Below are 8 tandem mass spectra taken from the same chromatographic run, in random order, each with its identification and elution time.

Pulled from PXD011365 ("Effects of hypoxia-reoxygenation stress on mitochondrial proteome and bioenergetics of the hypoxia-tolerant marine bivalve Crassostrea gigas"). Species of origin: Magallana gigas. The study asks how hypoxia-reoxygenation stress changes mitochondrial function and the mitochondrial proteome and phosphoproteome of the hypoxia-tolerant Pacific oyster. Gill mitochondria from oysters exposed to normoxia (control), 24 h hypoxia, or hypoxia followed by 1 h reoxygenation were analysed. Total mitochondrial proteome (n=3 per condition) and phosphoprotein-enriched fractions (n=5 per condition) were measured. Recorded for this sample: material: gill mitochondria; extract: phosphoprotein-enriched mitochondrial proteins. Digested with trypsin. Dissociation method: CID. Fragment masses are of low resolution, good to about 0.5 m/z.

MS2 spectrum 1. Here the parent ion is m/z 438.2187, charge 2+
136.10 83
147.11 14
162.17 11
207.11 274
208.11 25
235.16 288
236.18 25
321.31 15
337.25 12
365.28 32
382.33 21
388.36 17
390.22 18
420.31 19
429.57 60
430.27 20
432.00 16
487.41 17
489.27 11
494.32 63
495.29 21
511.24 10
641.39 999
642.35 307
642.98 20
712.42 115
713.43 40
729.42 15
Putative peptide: YAFEFAK
Probability: 99%
Other possibilities: none
Peak assignments: [(207.11, "a2+"), (235.16, "b2+"), (365.28, "y3+"), (382.33, "b3+"), (494.32, "y4+"), (495.29, "y4+ 13C"), (511.24, "b4+"), (641.39, "y5+"), (642.35, "y5+ 13C"), (712.42, "y6+"), (713.43, "y6+ 13C"), (729.42, "b6+")]
Recorded at 74.7 min

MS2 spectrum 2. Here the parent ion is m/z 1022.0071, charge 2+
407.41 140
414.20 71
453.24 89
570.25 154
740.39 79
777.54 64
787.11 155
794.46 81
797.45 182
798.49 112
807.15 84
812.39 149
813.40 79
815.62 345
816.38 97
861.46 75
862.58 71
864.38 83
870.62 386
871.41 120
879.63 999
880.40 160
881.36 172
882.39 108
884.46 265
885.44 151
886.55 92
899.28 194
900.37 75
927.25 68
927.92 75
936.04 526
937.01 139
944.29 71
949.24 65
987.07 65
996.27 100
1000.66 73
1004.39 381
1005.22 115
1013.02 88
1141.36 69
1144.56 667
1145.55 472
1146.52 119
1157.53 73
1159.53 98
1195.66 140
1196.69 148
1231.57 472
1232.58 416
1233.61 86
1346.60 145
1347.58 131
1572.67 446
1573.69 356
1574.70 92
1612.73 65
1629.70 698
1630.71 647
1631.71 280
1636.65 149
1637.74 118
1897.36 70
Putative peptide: ATIQGPEDSPYSGGLYFLK
Probability: 99%
Other possibilities: none
Peak assignments: [(414.20, "b4+"), (453.24, "b5-H2O+"), (570.25, "y4+"), (740.39, "y6+"), (787.11, "y14++"), (797.45, "y7+"), (798.49, "y7+ 13C"), (812.39, "b8+"), (813.40, "b8+ 13C"), (815.62, "y15++"), (879.63, "y16++"), (881.36, "b9-H2O+"), (882.39, "b9-H2O+ 13C"), (884.46, "y8+"), (885.44, "y8+ 13C"), (899.28, "b9+"), (900.37, "b9+ 13C"), (936.04, "y17++"), (996.27, "b10+"), (1013.02, "precursor-H2O++"), (1141.36, "b11-H2O+"), (1144.56, "y10+"), (1145.55, "y10+ 13C"), (1159.53, "b11+"), (1231.57, "y11+"), (1232.58, "y11+ 13C"), (1346.60, "y12+"), (1347.58, "y12+ 13C"), (1572.67, "y14+"), (1573.69, "y14+ 13C"), (1612.73, "y15-NH3+"), (1629.70, "y15+"), (1630.71, "y15+ 13C"), (1636.65, "b16+"), (1637.74, "b16+ 13C")]
Recorded at 118.4 min

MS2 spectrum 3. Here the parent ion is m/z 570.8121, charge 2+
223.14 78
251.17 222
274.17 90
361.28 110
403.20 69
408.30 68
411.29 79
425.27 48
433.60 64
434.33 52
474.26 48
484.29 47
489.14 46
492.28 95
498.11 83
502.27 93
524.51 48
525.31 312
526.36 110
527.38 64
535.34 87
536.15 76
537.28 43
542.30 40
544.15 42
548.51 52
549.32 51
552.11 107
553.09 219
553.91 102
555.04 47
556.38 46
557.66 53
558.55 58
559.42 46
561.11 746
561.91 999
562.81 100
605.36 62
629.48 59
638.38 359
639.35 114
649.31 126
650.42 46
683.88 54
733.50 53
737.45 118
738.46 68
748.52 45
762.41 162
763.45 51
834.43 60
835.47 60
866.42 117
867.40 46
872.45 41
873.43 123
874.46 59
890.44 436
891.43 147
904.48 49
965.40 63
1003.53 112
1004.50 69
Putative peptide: HLQILQTC[Carbamidomethyl]K
Probability: 99%
Other possibilities: none
Peak assignments: [(223.14, "a2+"), (251.17, "b2+"), (361.28, "b3-H2O+"), (408.30, "y3+"), (474.26, "b4-H2O+"), (492.28, "b4+"), (502.27, "y8++"), (561.91, "precursor-H2O++"), (605.36, "b5+"), (649.31, "y5+"), (650.42, "y5+ 13C"), (733.50, "b6+"), (762.41, "y6+"), (763.45, "y6+ 13C"), (834.43, "b7+"), (872.45, "y7-H2O+"), (873.43, "y7-NH3+"), (874.46, "y7-NH3+ 13C"), (890.44, "y7+"), (891.43, "y7+ 13C"), (1003.53, "y8+"), (1004.50, "y8+ 13C")]
Recorded at 35.5 min

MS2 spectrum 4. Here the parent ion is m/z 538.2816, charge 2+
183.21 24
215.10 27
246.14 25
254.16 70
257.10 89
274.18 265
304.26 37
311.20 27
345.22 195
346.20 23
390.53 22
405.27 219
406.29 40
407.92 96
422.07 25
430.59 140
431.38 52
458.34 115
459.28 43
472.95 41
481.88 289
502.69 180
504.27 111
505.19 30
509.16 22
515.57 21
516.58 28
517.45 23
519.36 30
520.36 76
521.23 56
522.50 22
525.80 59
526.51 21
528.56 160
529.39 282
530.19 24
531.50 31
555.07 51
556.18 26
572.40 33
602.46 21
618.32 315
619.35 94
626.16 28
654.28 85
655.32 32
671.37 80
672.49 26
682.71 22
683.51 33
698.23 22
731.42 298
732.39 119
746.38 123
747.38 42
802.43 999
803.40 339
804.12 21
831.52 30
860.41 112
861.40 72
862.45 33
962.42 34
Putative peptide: LC[Carbamidomethyl]ALNVTER
Probability: 99%
Other possibilities: none
Peak assignments: [(246.14, "a2+"), (257.10, "b2-NH3+"), (274.18, "b2+"), (304.26, "y2+"), (345.22, "b3+"), (405.27, "y3+"), (406.29, "y3+ 13C"), (458.34, "b4+"), (459.28, "b4+ 13C"), (481.88, "y8++"), (504.27, "y4+"), (505.19, "y4+ 13C"), (529.39, "precursor-H2O++"), (572.40, "b5+"), (618.32, "y5+"), (619.35, "y5+ 13C"), (654.28, "b6-NH3+"), (655.32, "b6-NH3+ 13C"), (671.37, "b6+"), (672.49, "b6+ 13C"), (731.42, "y6+"), (732.39, "y6+ 13C"), (802.43, "y7+"), (803.40, "y7+ 13C"), (962.42, "y8+")]
Recorded at 51.7 min

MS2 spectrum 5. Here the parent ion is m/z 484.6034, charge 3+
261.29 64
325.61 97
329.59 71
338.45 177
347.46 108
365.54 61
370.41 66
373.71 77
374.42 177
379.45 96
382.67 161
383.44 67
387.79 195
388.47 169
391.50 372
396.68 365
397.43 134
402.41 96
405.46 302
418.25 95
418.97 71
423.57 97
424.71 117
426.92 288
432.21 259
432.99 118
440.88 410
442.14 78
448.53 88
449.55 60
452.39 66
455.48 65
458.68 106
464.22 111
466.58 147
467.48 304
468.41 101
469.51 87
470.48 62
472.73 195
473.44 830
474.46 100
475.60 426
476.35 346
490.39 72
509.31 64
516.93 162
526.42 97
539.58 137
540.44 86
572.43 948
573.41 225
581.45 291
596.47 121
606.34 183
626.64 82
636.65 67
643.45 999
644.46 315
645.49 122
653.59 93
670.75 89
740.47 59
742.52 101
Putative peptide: HKNESNVAVVINK
Probability: 99%
Other possibilities: none
Peak assignments: [(261.29, "y2+"), (374.42, "y3+"), (405.46, "b7++"), (440.88, "b8++"), (473.44, "y4+"), (474.46, "y4+ 13C"), (490.39, "b9++"), (509.31, "b4+"), (572.43, "y5+"), (573.41, "y5+ 13C"), (596.47, "b5+ or b11++"), (643.45, "y6+"), (644.46, "y6+ 13C"), (653.59, "b12++"), (742.52, "y7+")]
Recorded at 17.5 min

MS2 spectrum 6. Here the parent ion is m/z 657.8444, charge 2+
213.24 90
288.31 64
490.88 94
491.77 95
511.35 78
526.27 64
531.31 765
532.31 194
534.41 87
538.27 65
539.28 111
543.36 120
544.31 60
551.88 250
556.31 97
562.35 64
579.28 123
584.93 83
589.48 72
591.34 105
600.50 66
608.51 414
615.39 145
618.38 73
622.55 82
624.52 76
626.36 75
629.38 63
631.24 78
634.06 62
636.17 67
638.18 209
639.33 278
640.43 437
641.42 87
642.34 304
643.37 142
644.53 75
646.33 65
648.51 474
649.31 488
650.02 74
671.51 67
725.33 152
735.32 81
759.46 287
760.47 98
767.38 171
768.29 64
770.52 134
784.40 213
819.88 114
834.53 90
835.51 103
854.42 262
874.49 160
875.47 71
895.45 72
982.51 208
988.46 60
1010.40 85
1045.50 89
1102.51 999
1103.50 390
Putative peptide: VLGGNDVEPSSLK
Probability: 90%
Other possibilities: none
Peak assignments: [(213.24, "b2+"), (531.31, "y5+"), (532.31, "y5+ 13C"), (538.27, "b6-H2O+"), (539.28, "b6-NH3+"), (551.88, "y11++"), (556.31, "b6+"), (608.51, "y12++"), (649.31, "precursor-H2O++"), (759.46, "y7+"), (760.47, "y7+ 13C"), (767.38, "b8-NH3+"), (768.29, "b8-NH3+ 13C"), (784.40, "b8+"), (874.49, "y8+"), (875.47, "y8+ 13C"), (988.46, "y9+"), (1045.50, "y10+"), (1102.51, "y11+"), (1103.50, "y11+ 13C")]
Recorded at 55.4 min

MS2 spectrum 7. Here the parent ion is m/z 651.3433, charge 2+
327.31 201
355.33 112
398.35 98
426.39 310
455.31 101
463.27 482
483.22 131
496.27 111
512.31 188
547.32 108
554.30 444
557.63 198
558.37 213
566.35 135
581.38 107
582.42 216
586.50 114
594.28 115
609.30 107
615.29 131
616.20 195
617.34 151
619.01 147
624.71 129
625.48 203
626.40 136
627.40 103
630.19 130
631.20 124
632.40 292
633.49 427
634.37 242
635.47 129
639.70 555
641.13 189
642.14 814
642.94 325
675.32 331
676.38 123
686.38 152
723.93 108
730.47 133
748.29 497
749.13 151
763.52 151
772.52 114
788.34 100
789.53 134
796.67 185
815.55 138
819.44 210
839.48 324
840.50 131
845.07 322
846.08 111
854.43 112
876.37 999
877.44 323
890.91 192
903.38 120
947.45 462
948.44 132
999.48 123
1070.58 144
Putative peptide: VAALAGAVWC[Carbamidomethyl]AGR
Probability: 99%
Other possibilities: none
Peak assignments: [(327.31, "a4+"), (355.33, "b4+"), (398.35, "a5+"), (426.39, "b5+"), (463.27, "y4+"), (483.22, "b6+"), (554.30, "b7+"), (566.35, "y11++"), (642.14, "precursor-H2O++"), (748.29, "y6+"), (749.13, "y6+ 13C"), (819.44, "y7+"), (839.48, "b9+"), (840.50, "b9+ 13C"), (876.37, "y8+"), (877.44, "y8+ 13C"), (947.45, "y9+"), (948.44, "y9+ 13C"), (999.48, "b10+"), (1070.58, "b11+")]
Recorded at 83.5 min

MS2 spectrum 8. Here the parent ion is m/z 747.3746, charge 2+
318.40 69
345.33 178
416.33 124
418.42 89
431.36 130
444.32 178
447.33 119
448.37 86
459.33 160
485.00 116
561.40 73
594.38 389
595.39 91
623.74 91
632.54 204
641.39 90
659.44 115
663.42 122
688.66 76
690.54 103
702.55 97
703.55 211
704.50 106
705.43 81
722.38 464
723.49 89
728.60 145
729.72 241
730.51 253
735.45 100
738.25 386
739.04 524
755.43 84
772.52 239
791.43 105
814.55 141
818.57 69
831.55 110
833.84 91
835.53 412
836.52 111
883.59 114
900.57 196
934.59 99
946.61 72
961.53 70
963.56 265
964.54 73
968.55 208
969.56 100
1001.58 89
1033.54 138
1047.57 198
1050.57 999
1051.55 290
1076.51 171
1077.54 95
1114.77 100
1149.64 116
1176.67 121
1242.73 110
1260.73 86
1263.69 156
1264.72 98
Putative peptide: MVNVSQLQFENGK
Probability: 99%
Other possibilities: none
Peak assignments: [(318.40, "y3+"), (345.33, "b3+"), (416.33, "a4+"), (418.42, "y7++"), (444.32, "b4+"), (447.33, "y4+"), (594.38, "y5+"), (595.39, "y5+ 13C"), (632.54, "y11++"), (641.39, "b6-H2O+"), (659.44, "b6+"), (722.38, "y6+"), (723.49, "y6+ 13C"), (738.25, "precursor-H2O++"), (755.43, "b7-NH3+"), (772.52, "b7+"), (818.57, "y7-NH3+"), (835.53, "y7+"), (836.52, "y7+ 13C"), (883.59, "b8-NH3+"), (900.57, "b8+"), (946.61, "y8-NH3+"), (963.56, "y8+"), (964.54, "y8+ 13C"), (1033.54, "y9-NH3+"), (1047.57, "b9+"), (1050.57, "y9+"), (1051.55, "y9+ 13C"), (1149.64, "y10+"), (1176.67, "b10+"), (1263.69, "y11+"), (1264.72, "y11+ 13C")]
Recorded at 80.8 min